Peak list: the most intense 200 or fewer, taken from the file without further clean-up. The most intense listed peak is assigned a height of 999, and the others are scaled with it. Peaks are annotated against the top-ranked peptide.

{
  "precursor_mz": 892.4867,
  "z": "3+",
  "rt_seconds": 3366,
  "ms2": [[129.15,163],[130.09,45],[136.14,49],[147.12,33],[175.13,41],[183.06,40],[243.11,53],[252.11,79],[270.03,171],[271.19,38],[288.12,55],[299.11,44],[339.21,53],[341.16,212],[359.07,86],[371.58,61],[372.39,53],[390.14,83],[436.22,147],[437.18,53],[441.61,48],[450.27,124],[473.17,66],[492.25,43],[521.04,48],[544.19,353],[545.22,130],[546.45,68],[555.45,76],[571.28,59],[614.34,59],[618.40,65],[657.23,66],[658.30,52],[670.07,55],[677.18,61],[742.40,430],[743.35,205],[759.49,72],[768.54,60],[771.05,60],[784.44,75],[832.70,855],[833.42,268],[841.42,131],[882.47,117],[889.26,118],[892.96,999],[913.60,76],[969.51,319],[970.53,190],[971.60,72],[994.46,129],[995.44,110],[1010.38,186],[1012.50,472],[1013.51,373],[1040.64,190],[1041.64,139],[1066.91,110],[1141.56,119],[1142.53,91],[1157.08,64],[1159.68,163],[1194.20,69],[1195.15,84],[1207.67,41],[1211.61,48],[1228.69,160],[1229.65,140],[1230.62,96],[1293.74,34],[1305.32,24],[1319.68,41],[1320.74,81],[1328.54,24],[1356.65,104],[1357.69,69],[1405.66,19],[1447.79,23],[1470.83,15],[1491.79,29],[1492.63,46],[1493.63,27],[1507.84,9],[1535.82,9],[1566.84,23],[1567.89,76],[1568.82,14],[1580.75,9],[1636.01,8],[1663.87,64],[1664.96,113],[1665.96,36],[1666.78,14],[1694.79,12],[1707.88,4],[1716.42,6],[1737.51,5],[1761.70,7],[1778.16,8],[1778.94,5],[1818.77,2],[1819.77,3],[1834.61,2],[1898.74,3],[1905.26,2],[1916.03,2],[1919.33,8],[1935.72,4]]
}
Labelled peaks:
mz,ion
147.12,y1
390.14,y3
742.40,y6
841.42,y7
969.51,y9
1040.64,y10
1141.56,y11
571.28,y11^2
1228.69,y12
1356.65,y13
1566.84,y15
1663.87,y16
832.70,y16^2
889.26,y17^2
1010.38,y19^2
1066.91,y20^2
1195.15,y23^2
288.12,b3
359.07,b4
473.17,b5
544.19,b6
657.23,b7
450.27,b9^2
1012.50,b10
1319.68,b13
1447.79,b14
129.15,y1-H2O
1211.61,y12-NH3
183.06,b2-H2O
270.03,b3-H2O
341.16,b4-H2O
994.46,b10-H2O
882.47,b18^2 or b9-NH3
545.22,b6+i
970.53,y9+i
1013.51,b10+i
1041.64,y10+i
1142.53,y11+i
1229.65,y12+i
1357.69,y13+i
Top candidate: [+42.0106]-ASSANALNKLPPIQSTAGAVPVRNEK
Confidence: 0.99
Could also be: n/a
Modified residues: acetylation on the N-terminus
Error: -0.7 ppm
Backbone bonds with an ion: 17 of 25
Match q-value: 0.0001
Source protein: Mfap1-prov protein (mfap1.L, Q7ZY03)
Position in protein: 2-27

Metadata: The sample analysed here came from Xenopus laevis. The sample: material: egg extract; extract: biotinylated H3.3 N-terminal tail peptide pull-down, streptavidin beads. Protease for the digest: trypsin. Measured on Orbitrap Fusion (HCD). Fragments were measured at unit resolution, so match them within 0.5 m/z.